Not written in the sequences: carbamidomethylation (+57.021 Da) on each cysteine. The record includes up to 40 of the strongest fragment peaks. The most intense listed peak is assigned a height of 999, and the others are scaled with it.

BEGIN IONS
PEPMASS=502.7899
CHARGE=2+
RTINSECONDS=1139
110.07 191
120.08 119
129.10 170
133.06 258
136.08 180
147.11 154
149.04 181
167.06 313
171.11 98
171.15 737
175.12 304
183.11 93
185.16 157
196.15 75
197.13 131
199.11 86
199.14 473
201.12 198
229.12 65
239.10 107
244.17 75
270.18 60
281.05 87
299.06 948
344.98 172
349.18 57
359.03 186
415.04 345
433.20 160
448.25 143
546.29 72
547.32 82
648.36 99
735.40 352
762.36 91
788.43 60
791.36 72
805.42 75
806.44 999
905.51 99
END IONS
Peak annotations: 175.12 (y1), 349.18 (y3), 448.25 (y4), 547.32 (y5), 648.36 (y6), 735.40 (y7), 806.44 (y8), 905.51 (y9), 199.14 (b2), 270.18 (b3), 788.43 (y8-H2O), 171.15 (a2), 171.11 (int(VA)), 183.11 (int(TV-H2O)), 201.12 (int(TV))
What it could be: {"VVASTVVSSR": "99%"}
Calculated mass: 1003.5662 Da
Explained intensity: 46%
Cleavages seen: 8 of 9
Source protein: Probable phosphomannomutase PmmB (Phosphomannose mutase) (pmmB, O53360)
Protein positions: 330-339
Taxon: Mycobacterium tuberculosis
Precursor neutral mass: 1003.565 Da
Residues whose order the peaks leave open: none

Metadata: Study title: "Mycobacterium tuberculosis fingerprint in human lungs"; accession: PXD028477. The study's record names Homo sapiens and Mycobacterium tuberculosis H37Rv. Recorded for this sample: material: exhaled breath condensate; extract: total protein, trypsin digest. Proteolysis was carried out with trypsin. These spectra were measured on Q Exactive HF-X.